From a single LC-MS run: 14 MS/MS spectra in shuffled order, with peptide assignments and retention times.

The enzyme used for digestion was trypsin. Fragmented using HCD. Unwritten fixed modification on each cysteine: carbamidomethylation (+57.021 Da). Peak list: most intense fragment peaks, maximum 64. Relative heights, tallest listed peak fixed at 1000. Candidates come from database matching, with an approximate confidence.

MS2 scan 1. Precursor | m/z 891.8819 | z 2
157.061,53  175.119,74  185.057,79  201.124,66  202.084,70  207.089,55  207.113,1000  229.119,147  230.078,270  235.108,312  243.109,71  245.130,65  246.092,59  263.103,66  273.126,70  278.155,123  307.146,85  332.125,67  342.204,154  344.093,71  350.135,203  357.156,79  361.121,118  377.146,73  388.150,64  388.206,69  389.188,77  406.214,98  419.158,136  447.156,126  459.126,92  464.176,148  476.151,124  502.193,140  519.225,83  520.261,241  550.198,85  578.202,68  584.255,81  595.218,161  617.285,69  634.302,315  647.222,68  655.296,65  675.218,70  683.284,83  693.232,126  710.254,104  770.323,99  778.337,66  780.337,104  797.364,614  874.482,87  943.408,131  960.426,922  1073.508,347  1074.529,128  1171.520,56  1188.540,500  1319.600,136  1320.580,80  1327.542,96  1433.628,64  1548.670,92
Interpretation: SFDNMDIYYNNQMK (near certain)
What each peak is:
- DI-CO internal, 201.124
- DN-CO internal, 202.084
- a_2, 207.113
- DI internal, 229.119
- DN internal, 230.078
- b_2, 235.108
- NQ internal, 243.109
- NM internal, 246.092
- FD internal, 263.103
- y_2, 278.155
- b_3-H2O, 332.125
- b_3, 350.135
- NNQ internal, 357.156
- DNM internal, 361.121
- FDN internal, 377.146
- y_3-H2O, 388.206
- y_3-NH3, 389.188
- y_3, 406.214
- b_4-NH3, 447.156
- b_4, 464.176
- DNMD internal, 476.151
- y_4, 520.261
- b_5-NH3, 578.202
- b_5, 595.218
- y_5, 634.302
- b_6-NH3, 693.232
- b_6, 710.254
- y_6-NH3, 780.337
- y_6, 797.364
- y_7-NH3, 943.408
- y_7, 960.426
- y_8, 1073.508
- y_9-NH3, 1171.520
- y_9, 1188.540
- y_10, 1319.600
- y_11, 1433.628
- y_12, 1548.670
Elution time: 29.1 minutes

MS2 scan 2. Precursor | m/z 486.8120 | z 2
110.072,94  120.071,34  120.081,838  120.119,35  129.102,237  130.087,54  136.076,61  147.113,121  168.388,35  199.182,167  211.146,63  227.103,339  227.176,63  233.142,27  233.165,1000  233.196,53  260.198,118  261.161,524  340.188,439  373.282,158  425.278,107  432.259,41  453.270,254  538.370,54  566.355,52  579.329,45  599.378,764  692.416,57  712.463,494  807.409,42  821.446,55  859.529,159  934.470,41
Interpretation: LFLPEILK (near certain)
What each peak is:
- imm(F), 120.081
- y_1-H2O, 129.102
- y_1-NH3, 130.087
- y_1, 147.113
- IL-CO internal, 199.182
- LP internal, 211.146
- PE internal, 227.103
- IL internal, 227.176
- a_2, 233.165
- y_2, 260.198
- b_2, 261.161
- LPE internal, 340.188
- y_3, 373.282
- LPEI internal, 453.270
- y_5, 599.378
- y_6, 712.463
- y_7, 859.529
Elution time: 39.5 minutes

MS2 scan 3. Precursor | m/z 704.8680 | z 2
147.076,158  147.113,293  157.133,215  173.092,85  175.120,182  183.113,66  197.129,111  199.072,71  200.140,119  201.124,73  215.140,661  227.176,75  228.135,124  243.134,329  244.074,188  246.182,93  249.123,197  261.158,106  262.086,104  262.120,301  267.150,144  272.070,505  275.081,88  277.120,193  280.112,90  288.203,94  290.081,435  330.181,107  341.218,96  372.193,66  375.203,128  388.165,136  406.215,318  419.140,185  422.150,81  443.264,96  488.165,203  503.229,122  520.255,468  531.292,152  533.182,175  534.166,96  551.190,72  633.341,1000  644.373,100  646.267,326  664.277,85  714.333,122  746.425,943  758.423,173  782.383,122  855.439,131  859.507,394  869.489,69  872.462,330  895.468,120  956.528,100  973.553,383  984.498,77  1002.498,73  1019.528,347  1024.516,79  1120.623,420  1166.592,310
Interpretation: EIFFNNINELR (near certain)
What each peak is:
- y_1, 175.120
- a_2, 215.140
- b_2, 243.134
- y_2, 288.203
- b_3-H2O, 372.193
- y_4, 531.292
- y_5, 644.373
- y_6, 758.423
- y_7-NH3, 855.439
- y_7, 872.462
- y_8-NH3, 1002.498
- y_8, 1019.528
- y_9, 1166.592
Looks chimeric with: ECFNLILNCVK (2+), giving y_1 147.113, y_2 246.182, b_2 290.081, y_3 406.215, y_4 520.255, b_4 551.190, y_5 633.341, b_5 664.277, y_6 746.425, y_7 859.507, y_8 973.553, y_9 1120.623
Elution time: 34.4 minutes

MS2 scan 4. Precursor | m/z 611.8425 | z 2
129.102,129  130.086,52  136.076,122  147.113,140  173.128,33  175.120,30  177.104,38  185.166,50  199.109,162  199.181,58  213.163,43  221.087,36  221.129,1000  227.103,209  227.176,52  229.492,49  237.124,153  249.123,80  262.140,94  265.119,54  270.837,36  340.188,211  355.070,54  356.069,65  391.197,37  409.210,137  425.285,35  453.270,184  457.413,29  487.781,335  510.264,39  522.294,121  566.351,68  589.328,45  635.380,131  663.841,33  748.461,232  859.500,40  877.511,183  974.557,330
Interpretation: TFPELLIFDK (near certain)
What each peak is:
- y_1-H2O, 129.102
- y_1-NH3, 130.086
- y_1, 147.113
- PE-CO internal, 199.109
- LL-CO internal, 199.181
- a_2, 221.129
- PE internal, 227.103
- LL internal, 227.176
- b_2, 249.123
- y_2, 262.140
- PEL internal, 340.188
- y_3-H2O, 391.197
- y_3, 409.210
- PELL internal, 453.270
- y_8(2+), 487.781
- y_4, 522.294
- y_5, 635.380
- y_6, 748.461
- y_7-H2O, 859.500
- y_7, 877.511
- y_8, 974.557
Elution time: 41.6 minutes

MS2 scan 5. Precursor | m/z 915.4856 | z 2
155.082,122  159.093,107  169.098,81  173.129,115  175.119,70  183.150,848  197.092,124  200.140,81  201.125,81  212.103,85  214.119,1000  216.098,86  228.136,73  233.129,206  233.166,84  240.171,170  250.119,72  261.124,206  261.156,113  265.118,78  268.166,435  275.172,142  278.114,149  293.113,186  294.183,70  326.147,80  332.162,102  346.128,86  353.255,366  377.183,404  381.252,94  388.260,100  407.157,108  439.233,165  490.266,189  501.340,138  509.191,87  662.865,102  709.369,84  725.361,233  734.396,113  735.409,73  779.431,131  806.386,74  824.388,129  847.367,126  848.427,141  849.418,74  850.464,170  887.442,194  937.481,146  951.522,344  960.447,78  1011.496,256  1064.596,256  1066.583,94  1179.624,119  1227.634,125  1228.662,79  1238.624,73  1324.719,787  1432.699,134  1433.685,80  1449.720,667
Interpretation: IGPIPNNIYNMITQNK (near certain)
What each peak is:
- a_3, 240.171
- y_2, 261.156
- b_3, 268.166
- PNN internal, 326.147
- a_4, 353.255
- b_4, 381.252
- IPNN internal, 439.233
- y_4, 490.266
- y_12(2+), 725.361
- y_6, 734.396
- y_7, 848.427
- y_8, 1011.496
- b_11, 1227.634
- y_10, 1238.624
- y_12-NH3, 1432.699
- y_12, 1449.720
Looks chimeric with: VNYEPYLTAYDLIGAK (2+), giving b_2 214.119, y_3 275.172, b_3 377.183, y_4 388.260, y_5 501.340, y_7 779.431, y_9 951.522, y_10 1064.596, y_12 1324.719
Elution time: 38.6 minutes

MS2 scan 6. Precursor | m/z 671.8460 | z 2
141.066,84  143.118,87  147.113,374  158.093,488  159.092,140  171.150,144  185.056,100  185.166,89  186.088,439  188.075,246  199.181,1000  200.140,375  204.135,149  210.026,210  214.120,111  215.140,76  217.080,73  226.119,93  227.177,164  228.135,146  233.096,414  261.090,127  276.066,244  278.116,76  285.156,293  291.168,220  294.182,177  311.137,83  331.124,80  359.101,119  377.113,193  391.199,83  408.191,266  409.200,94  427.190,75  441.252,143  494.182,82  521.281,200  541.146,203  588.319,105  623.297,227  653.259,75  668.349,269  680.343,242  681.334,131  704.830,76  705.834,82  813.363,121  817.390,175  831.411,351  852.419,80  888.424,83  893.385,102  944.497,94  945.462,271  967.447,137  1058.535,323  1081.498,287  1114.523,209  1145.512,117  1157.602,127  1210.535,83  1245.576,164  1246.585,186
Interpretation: NAVNLYFLCTK (near certain)
What each peak is:
- y_1, 147.113
- a_2, 158.093
- b_2, 186.088
- b_3, 285.156
- NLY internal, 391.199
- y_3, 408.191
- y_4, 521.281
- y_5, 668.349
- y_6, 831.411
- y_7, 944.497
- y_8, 1058.535
- y_9, 1157.602
Looks chimeric with: IICDTYGGWGAHGGGAFSGK (3+), giving y_2 204.135, b_2 227.177, y_3 291.168, y_8 680.343, y_11 945.462, y_14 1245.576
Elution time: 34.2 minutes

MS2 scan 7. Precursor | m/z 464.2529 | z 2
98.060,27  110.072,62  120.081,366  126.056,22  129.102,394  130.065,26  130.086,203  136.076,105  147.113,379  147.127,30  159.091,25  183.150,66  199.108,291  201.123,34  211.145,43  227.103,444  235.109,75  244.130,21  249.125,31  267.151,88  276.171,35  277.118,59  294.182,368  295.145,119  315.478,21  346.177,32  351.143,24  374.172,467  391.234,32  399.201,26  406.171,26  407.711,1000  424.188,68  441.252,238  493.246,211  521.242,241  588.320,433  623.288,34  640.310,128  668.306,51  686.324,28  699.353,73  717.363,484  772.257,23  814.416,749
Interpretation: IPEFFFK (near certain)
What each peak is:
- imm(F), 120.081
- y_1-H2O, 129.102
- y_1-NH3, 130.086
- y_1, 147.113
- a_2, 183.150
- PE-CO internal, 199.108
- b_2, 211.145
- PE internal, 227.103
- EF-CO internal, 249.125
- FF-CO internal, 267.151
- y_2-H2O, 276.171
- EF internal, 277.118
- y_2, 294.182
- FF internal, 295.145
- PEF internal, 374.172
- y_6-NH3(2+), 399.201
- y_6(2+), 407.711
- EFF internal, 424.188
- y_3, 441.252
- PEFF internal, 521.242
- y_4, 588.320
- PEFFF internal, 668.306
- y_5-H2O, 699.353
- y_5, 717.363
- y_6, 814.416
Elution time: 35.4 minutes

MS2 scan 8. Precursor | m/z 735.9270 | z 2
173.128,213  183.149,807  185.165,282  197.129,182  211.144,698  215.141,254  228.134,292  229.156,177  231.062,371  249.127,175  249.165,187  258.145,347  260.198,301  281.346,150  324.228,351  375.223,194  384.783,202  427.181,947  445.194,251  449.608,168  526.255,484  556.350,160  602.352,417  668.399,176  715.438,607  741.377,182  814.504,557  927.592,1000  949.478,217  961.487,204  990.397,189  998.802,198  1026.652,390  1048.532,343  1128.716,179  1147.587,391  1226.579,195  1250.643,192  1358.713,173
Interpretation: DDLTVLVLNLDLK (near certain)
What each peak is:
- LT-H2O internal, 197.129
- LT internal, 215.141
- LN internal, 228.134
- b_2, 231.062
- y_2, 260.198
- y_3, 375.223
- b_4-H2O, 427.181
- b_4, 445.194
- b_5-H2O, 526.255
- y_5, 602.352
- y_6, 715.438
- y_7, 814.504
- y_8, 927.592
- y_9, 1026.652
Elution time: 45.0 minutes

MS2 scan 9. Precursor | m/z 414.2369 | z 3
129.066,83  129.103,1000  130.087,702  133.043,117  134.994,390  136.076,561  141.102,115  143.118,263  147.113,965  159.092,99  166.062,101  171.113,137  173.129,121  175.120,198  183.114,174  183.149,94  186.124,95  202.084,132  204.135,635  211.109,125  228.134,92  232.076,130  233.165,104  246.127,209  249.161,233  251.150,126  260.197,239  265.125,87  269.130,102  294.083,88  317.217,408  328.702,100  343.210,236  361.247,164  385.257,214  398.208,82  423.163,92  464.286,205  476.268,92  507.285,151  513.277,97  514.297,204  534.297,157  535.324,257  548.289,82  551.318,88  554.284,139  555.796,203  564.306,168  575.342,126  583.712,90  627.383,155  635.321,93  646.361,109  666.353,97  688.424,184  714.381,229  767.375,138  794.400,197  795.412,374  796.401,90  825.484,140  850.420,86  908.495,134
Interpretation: LNSTHLVDTIK (near certain)
What each peak is:
- y_1-H2O, 129.103
- y_1-NH3, 130.087
- y_1, 147.113
- b_2-NH3, 211.109
- b_2, 228.134
- y_2, 260.197
- y_3, 361.247
- b_4-H2O, 398.208
- y_4, 476.268
- y_9(2+), 507.285
- y_10-NH3(2+), 555.796
- y_10(2+), 564.306
- y_5, 575.342
- b_6, 666.353
- y_6, 688.424
- y_7, 825.484
Elution time: 22.5 minutes

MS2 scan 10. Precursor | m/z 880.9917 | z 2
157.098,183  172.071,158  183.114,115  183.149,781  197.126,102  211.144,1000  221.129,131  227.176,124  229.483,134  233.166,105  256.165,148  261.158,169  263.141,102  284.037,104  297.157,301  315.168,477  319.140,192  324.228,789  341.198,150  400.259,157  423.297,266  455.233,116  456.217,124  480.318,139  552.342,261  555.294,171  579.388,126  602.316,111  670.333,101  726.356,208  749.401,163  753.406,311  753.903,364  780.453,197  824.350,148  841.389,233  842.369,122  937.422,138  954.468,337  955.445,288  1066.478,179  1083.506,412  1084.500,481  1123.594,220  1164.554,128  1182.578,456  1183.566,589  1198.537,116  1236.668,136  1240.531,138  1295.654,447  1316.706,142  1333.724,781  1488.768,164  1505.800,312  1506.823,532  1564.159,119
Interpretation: ISNIPLFNLFNVQNK (near certain)
What each peak is:
- b_2-H2O, 183.114
- y_2, 261.158
- b_3-H2O, 297.157
- b_3, 315.168
- y_5, 602.316
- y_6, 749.401
- y_9, 1123.594
- y_10, 1236.668
- y_11-NH3, 1316.706
- y_11, 1333.724
Elution time: 45.7 minutes

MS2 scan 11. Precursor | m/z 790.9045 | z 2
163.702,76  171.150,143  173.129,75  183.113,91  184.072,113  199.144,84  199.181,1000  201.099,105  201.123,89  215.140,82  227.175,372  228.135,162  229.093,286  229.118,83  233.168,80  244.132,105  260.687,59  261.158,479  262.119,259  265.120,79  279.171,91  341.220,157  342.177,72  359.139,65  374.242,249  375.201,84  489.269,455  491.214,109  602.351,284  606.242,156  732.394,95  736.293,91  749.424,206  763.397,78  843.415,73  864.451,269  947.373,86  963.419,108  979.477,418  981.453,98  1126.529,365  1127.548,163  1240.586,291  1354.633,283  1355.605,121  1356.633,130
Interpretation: LLNNFDDFLDLNK (near certain)
What each peak is:
- a_2, 199.181
- NN-CO internal, 201.099
- LD-CO internal, 201.123
- b_2, 227.175
- LN internal, 228.135
- NN internal, 229.093
- LD internal, 229.118
- y_2-NH3, 244.132
- y_2, 261.158
- NF internal, 262.119
- b_3, 341.220
- LNN internal, 342.177
- y_3, 374.242
- y_4, 489.269
- DDFL internal, 491.214
- y_5, 602.351
- y_6-NH3, 732.394
- y_6, 749.424
- y_7, 864.451
- y_8, 979.477
- y_10, 1240.586
- y_11, 1354.633
Elution time: 40.1 minutes

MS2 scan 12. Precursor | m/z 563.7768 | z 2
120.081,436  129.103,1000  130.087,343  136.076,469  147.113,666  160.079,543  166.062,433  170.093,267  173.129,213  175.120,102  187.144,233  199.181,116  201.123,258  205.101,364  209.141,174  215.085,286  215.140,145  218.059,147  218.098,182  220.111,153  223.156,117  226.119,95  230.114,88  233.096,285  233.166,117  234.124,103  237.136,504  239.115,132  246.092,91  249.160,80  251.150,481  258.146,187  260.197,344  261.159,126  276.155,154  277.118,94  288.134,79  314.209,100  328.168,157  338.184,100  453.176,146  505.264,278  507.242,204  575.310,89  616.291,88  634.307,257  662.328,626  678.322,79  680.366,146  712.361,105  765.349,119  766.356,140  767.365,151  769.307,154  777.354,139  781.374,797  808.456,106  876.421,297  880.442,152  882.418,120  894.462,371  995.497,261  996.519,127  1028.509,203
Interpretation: MTIFETQEK (near certain)
What each peak is:
- imm(F), 120.081
- y_1-H2O, 129.103
- y_1-NH3, 130.087
- y_1, 147.113
- a_2, 205.101
- b_2-H2O, 215.085
- b_2, 233.096
- y_2-H2O, 258.146
- y_2, 276.155
- b_3-H2O, 328.168
- y_4, 505.264
- y_5-H2O, 616.291
- y_5, 634.307
- y_6, 781.374
- y_7, 894.462
- y_8, 995.497
Elution time: 25.3 minutes

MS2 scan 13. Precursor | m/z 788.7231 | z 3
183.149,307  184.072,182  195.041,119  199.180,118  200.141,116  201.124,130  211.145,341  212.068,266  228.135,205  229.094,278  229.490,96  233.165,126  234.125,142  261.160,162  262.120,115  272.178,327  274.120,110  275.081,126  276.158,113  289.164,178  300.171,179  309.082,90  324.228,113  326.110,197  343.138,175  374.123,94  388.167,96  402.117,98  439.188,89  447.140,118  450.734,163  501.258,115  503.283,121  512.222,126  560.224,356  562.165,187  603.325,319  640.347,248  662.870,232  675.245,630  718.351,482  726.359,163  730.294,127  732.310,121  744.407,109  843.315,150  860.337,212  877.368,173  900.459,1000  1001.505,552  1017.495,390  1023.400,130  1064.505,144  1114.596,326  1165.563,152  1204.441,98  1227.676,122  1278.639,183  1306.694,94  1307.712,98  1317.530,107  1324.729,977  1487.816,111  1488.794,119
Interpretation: NNNCLNFYPLLTPYHNIEK (near certain)
What each peak is:
- PL-CO internal, 183.149
- LN-CO internal, 200.141
- PL internal, 211.145
- b_2-NH3, 212.068
- LN internal, 228.135
- b_2, 229.094
- NF-CO internal, 234.125
- NF internal, 262.120
- NC internal, 275.081
- y_2, 276.158
- PLL internal, 324.228
- b_3-NH3, 326.110
- b_3, 343.138
- NCL internal, 388.167
- y_7(2+), 450.734
- y_8(2+), 501.258
- y_4, 503.283
- y_5, 640.347
- y_11(2+), 662.870
- b_6, 730.294
- y_12(2+), 744.407
- b_7-NH3, 860.337
- b_7, 877.368
- y_7, 900.459
- y_8, 1001.505
- b_8-NH3, 1023.400
- y_9, 1114.596
- y_10, 1227.676
- y_11-NH3, 1307.712
- y_11, 1324.729
- y_12, 1487.816
Elution time: 36.3 minutes

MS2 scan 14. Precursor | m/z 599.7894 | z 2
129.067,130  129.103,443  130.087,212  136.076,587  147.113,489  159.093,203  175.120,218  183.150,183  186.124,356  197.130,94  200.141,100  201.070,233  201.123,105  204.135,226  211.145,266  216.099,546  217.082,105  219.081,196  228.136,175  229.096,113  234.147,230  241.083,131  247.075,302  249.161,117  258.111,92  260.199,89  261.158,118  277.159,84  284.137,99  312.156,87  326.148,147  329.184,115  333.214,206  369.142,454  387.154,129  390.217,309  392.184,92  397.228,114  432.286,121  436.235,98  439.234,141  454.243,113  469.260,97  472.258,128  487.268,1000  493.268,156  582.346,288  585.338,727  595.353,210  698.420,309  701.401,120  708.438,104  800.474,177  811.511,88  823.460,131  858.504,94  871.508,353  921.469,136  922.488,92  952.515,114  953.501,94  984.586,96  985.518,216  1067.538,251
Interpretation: MDEDIYVVSK (near certain)
What each peak is:
- y_1-H2O, 129.103
- y_1-NH3, 130.087
- imm(Y), 136.076
- y_1, 147.113
- a_2, 219.081
- y_2, 234.147
- b_2, 247.075
- y_3, 333.214
- DIY internal, 392.184
- y_4, 432.286
- y_5, 595.353
- y_6, 708.438
- y_7, 823.460
- y_8, 952.515
- y_9, 1067.538
Elution time: 24.9 minutes